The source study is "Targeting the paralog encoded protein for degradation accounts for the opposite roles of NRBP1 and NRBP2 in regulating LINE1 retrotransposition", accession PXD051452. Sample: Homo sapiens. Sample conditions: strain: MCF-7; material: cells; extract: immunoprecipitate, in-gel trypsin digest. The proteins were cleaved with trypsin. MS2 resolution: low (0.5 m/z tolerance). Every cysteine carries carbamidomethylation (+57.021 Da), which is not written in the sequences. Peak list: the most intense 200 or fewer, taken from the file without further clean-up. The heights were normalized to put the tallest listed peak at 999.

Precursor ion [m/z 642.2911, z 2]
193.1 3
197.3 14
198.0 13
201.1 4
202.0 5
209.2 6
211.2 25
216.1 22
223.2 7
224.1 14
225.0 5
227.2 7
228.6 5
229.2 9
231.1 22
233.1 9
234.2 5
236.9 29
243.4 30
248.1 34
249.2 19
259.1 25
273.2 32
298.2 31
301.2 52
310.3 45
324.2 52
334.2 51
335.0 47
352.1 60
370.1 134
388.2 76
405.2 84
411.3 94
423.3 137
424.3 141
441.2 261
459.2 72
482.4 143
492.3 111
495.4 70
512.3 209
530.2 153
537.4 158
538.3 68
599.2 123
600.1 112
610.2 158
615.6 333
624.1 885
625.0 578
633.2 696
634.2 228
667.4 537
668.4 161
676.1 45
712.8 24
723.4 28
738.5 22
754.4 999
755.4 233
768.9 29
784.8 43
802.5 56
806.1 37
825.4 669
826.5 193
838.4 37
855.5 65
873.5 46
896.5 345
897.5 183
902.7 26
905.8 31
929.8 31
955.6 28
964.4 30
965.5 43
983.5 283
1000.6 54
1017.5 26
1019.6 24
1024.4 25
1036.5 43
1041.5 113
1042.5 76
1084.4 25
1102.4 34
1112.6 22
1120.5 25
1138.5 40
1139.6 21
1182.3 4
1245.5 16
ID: (ac)-EESAASGGAAYTK
Conf.: 70%
Neutral mass: 1282.568 Da
Assignments: 248.1 (y2), 411.3 (y3), 482.4 (y4), 610.2 (y6), 667.4 (y7), 334.2 (y7++), 754.4 (y8), 825.4 (y9), 896.5 (y10), 983.5 (y11), 492.3 (y11++), 1112.6 (y12), 301.2 (b2), 388.2 (b3), 459.2 (b4), 530.2 (b5), 802.5 (b9), 873.5 (b10), 1036.5 (b11), 231.1 (y2-NH3), 965.5 (y11-H2O), 370.1 (b3-H2O), 441.2 (b4-H2O), 512.3 (b5-H2O), 599.2 (b6-H2O), 855.5 (b10-H2O), 273.2 (a2), 633.2 (precursor-H2O++), 668.4 (y7 iso1), 755.4 (y8 iso1), 826.5 (y9 iso1), 897.5 (y10 iso1)